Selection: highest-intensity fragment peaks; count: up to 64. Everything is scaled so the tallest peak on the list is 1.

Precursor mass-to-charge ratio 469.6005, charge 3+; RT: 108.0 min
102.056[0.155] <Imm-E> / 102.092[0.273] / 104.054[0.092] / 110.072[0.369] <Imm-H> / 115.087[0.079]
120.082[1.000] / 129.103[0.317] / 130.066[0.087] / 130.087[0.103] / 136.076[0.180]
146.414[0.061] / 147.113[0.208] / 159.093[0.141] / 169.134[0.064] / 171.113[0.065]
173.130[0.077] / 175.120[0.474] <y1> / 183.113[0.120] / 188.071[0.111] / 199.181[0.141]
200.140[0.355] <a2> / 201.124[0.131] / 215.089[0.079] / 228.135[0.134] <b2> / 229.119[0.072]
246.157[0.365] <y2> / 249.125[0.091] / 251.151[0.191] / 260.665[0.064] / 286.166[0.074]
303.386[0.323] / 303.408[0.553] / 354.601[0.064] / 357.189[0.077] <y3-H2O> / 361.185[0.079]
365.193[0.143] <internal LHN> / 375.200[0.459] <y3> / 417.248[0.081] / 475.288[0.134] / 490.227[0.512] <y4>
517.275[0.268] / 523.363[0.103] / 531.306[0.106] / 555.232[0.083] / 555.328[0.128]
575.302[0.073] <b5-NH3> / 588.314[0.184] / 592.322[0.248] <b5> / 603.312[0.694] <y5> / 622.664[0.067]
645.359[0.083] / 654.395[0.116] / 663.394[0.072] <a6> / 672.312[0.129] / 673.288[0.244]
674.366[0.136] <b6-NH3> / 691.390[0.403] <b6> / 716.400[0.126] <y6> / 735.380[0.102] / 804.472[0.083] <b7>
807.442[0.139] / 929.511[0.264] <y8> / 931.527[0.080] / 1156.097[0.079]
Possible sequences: {"NLLHNVLLDEAR": "99%"}
Formula: C61H103N19O19
Precursor mass error: +8.5 ppm
Intensity explained: 42%
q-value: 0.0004
Precursor neutral mass: 1405.780 Da
Order taken from the database: N1-L2, L3-H4

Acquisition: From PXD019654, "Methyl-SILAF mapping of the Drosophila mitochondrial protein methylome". The sample analysed here came from Drosophila melanogaster. Cleavage enzyme: trypsin. Fragmentation method: HCD.